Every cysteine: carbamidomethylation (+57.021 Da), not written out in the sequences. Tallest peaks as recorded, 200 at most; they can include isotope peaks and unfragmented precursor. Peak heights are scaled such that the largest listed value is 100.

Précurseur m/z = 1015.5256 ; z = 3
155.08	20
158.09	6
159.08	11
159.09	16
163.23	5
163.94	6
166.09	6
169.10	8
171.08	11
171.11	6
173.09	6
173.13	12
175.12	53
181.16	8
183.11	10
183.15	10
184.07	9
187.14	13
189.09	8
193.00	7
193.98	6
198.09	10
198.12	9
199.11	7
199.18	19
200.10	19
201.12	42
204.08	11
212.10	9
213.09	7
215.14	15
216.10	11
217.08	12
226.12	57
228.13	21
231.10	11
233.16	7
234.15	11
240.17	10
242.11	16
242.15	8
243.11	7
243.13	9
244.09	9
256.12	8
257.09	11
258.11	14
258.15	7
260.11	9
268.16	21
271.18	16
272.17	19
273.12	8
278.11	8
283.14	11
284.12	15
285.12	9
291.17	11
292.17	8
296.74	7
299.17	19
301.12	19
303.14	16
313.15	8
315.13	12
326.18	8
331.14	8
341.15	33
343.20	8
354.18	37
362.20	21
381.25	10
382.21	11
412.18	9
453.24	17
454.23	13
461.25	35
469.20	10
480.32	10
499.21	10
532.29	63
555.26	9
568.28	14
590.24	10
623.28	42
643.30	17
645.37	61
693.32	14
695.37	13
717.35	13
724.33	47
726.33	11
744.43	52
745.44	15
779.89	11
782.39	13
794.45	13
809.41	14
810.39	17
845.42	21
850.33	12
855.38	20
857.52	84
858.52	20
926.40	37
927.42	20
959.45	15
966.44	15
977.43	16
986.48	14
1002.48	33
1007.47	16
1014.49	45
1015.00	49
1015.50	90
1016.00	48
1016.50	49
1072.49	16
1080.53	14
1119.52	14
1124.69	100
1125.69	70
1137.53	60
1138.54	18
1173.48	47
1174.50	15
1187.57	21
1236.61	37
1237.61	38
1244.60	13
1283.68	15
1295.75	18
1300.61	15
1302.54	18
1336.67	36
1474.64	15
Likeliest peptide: EQTLNQILTEMDGFEGNPGIIVIAATNR
Match confidence: high, 90%
Other possibilities: none
Precursor error: +8.7 ppm
Explained intensity: 28%
Bond coverage: 10 of 27
Neutral mass: 3043.555 Da
Assignments:
158.09  y1-NH3
175.12  y1
258.11  b2
268.16  int PGI
341.15  b3-H2O
343.20  int QTL
381.25  int PGII
454.23  b4-H2O
461.25  y4
480.32  int PGIIV
532.29  y5
568.28  b5-H2O
645.37  y6
744.43  y7
745.44  y7 iso1
809.41  b7-H2O
810.39  b7-NH3
857.52  y8
858.52  y8 iso1
1002.48  y19^2+
1124.69  y11
1125.69  y11 iso1
1295.75  y13

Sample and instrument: The digest was prepared with trypsin. Measured on Q Exactive (HCD).